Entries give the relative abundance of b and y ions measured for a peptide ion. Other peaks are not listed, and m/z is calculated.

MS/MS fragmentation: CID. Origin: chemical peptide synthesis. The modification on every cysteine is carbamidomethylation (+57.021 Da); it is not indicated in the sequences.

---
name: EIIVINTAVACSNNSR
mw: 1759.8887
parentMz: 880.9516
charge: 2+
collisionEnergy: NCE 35
peakList:
  262.151: 312  # y2+
  356.218: 756  # b3+
  376.194: 735  # y3+
  454.206: 98  # y8++
  455.286: 952  # b4+
  490.237: 1240  # y4+
  540.249: 305  # y10++
  568.370: 1316  # b5+
  577.269: 2607  # y5+
  597.270: 516  # y11++
  682.413: 1038  # b6+
  703.346: 990  # y13++
  737.299: 4641  # y6+
  759.888: 979  # y14++
  783.461: 1944  # b7+
  808.337: 9999  # y7+
  816.430: 5151  # y15++
  854.498: 3889  # b8+
  907.405: 5966  # y8+
  953.567: 4111  # b9+
  978.442: 3091  # y9+
  1024.604: 2210  # b10+
  1079.490: 2101  # y10+
  1184.634: 1612  # b11+
  1193.533: 3281  # y11+
  1271.666: 1296  # b12+
  1306.617: 1705  # y12+
  1385.709: 948  # b13+
  1405.685: 569  # y13+
  1499.752: 662  # b14+
  1518.769: 139  # y14+
  1586.784: 1319  # b15+
  1631.853: 436  # y15+

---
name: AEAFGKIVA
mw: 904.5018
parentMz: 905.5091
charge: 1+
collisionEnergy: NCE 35
peakList:
  272.124: 121  # b3+
  302.207: 29  # y3+
  419.193: 496  # b4+
  430.302: 152  # y4+
  476.214: 511  # b5+
  487.324: 361  # y5+
  604.309: 2304  # b6+
  634.392: 496  # y6+
  705.429: 864  # y7+
  717.393: 9999  # b7+
  816.461: 8266  # b8+
  834.472: 76  # y8+

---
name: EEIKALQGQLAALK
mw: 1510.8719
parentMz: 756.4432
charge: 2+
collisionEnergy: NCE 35
peakList:
  259.092: 814  # b2+
  260.197: 676  # y2+
  331.234: 1086  # y3+
  372.177: 832  # b3+
  402.271: 969  # y4+
  406.729: 41  # b7++
  435.240: 34  # b8++
  471.293: 109  # y9++
  499.269: 158  # b9++
  500.271: 539  # b4+
  515.355: 912  # y5+
  555.811: 388  # b10++
  570.859: 6899  # y11++
  571.309: 6899  # b5+
  591.330: 370  # b11++
  627.401: 7734  # y12++
  643.414: 499  # y6+
  683.390: 665  # b13++
  684.393: 1628  # b6+
  691.922: 1124  # y13++
  700.435: 5698  # y7+
  812.451: 1560  # b7+
  828.494: 4050  # y8+
  869.473: 250  # b8+
  941.578: 7035  # y9+
  997.531: 505  # b9+
  1012.615: 9999  # y10+
  1110.615: 560  # b10+
  1140.710: 1672  # y11+
  1181.652: 900  # b11+
  1252.690: 1096  # b12+
  1253.794: 774  # y12+
  1365.774: 1171  # b13+